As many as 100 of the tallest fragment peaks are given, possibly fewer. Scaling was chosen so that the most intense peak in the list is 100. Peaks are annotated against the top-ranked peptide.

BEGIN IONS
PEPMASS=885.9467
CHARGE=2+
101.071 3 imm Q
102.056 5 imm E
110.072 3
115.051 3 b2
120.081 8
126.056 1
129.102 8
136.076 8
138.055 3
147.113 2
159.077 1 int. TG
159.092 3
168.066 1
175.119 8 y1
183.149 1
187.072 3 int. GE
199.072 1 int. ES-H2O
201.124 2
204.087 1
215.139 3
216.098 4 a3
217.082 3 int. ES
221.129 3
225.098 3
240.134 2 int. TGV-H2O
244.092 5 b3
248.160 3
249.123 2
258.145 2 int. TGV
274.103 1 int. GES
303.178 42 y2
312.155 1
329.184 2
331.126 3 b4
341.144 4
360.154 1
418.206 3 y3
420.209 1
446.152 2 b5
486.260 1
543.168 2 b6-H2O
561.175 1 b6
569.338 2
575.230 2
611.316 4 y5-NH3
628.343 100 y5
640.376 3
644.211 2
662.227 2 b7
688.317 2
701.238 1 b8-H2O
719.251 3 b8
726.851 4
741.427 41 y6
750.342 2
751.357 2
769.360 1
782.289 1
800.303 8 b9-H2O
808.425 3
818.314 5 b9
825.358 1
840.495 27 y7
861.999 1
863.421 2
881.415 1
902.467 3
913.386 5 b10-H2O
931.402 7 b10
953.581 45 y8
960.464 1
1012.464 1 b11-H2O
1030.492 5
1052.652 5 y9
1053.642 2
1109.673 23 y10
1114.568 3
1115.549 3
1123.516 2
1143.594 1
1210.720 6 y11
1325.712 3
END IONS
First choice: GGESDDTGVLVIPLDQR
Reliability: 99%
PTMs: none | Formula: C74H123N21O29 | Precursor mass error: -0.4 ppm | Intensity explained: 76% | Bonds covered: 14 of 16 | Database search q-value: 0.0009 | Protein match: Sodium stibogluconate resistance protein (Tb07.27E10.660, Q57ZF5) | Location: 102-118 | Species: Trypanosoma brucei | Precursor neutral mass: 1769.879 Da | Peptide ends: one end was not made by the enzyme

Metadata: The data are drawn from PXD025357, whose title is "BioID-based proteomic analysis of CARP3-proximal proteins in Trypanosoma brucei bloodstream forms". The sample material stems from Trypanosoma brucei. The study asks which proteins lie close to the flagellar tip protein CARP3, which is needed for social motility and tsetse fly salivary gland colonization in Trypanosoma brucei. Sample details: material: cells; time: bloodstream form. Protease: trypsin. Run on Q Exactive. Processing: isotope clusters collapsed and converted to charge 1; other peaks left as measured.